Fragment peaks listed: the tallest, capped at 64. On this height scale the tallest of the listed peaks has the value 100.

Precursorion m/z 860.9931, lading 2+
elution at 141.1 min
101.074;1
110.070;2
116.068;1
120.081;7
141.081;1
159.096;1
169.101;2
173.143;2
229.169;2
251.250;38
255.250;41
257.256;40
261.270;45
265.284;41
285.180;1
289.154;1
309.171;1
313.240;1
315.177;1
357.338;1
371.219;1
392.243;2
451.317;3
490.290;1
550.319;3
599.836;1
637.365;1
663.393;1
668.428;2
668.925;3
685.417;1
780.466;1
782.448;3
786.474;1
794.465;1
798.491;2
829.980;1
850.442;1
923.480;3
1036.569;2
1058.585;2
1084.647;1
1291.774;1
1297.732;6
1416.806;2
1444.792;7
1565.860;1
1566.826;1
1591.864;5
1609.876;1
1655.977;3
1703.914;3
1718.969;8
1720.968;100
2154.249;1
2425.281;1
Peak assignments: 451.317 (y(1)), 685.417 (y(3)), 798.491 (y(4)), 1058.585 (y(6)), 392.243 (b(1)), 550.319 (b(3)), 663.393 (b(4)), 923.480 (b(6)), 1036.569 (b(7)), 1720.968 (prec), 120.081 (immonium F)
Best hit: [TMTpro]-SSAIMEIFSK[TMTpro], probability 90%
Chemical formula: C65[13C]14H131N13[15N]4O22S; Monoisotopic mass: 1719.9726 Da; Error: -0.6 ppm; Intensity explained: 31%; Bond coverage: 6 of 9; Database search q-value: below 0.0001; Protein: LIM domain and actin binding 1 (Lima1, G3HX69); Neutral mass: 1719.972 Da

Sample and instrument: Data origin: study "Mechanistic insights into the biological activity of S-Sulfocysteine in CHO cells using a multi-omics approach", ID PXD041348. Species sampled: Cricetulus griseus. Proteolysis: trypsin. For these measurements the instrument was timsTOF Pro.